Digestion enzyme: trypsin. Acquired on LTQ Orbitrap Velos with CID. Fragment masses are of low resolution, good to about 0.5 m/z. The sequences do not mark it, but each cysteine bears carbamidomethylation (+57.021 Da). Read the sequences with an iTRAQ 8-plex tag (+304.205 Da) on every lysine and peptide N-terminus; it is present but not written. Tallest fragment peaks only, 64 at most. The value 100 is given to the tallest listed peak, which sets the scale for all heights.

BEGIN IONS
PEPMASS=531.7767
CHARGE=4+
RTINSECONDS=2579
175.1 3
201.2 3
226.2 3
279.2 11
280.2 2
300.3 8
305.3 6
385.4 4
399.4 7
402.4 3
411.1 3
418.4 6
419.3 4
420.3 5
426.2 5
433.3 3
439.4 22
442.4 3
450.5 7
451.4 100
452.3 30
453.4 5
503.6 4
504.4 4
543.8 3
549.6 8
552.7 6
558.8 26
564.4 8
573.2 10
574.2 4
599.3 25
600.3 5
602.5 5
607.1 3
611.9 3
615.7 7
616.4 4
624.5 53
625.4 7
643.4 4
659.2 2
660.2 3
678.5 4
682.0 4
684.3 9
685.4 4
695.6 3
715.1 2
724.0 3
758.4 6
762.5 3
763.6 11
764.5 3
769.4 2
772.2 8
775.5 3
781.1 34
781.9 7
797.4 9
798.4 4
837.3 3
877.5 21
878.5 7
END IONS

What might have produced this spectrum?
FM(ox)YDPQTDQNIK
Certainty: 99%

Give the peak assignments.
451.4 y1, 564.4 y2, 678.5 y3, 624.5 y8++, 682.0 y9++, 763.6 y10++, 599.3 b2, 300.3 b2++, 762.5 b3, 877.5 b4, 439.4 b4++, 781.1 b10++, 600.3 b2 isotope, 878.5 b4 isotope

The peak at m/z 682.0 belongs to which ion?
The ion y9++ gives the peak at m/z 682.0; it corresponds to the last 9 residues (DPQTDQNIK), charge 2+.